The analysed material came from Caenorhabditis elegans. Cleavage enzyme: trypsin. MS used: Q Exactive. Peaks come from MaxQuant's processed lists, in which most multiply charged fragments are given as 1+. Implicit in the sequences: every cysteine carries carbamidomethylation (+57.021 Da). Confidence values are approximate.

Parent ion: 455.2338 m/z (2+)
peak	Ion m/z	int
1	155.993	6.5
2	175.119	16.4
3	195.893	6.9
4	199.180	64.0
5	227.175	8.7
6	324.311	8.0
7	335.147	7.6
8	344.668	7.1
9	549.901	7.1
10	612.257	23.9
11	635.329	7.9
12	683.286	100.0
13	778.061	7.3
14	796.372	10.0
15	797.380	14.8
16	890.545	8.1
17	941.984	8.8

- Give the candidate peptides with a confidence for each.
  ILANYCR (very high, 99%)

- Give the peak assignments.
  175.119 y1+
335.147 y2+
612.257 y4+
683.286 y5+
796.372 y6+
227.175 b2+
199.180 a2+

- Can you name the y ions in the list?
  y1, y2, y4, y5 and y6.

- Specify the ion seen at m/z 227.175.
  The ion b2+ gives the peak at m/z 227.175; it corresponds to the first 2 residues (IL), charge 1+.

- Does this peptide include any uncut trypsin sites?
  No missed cleavages.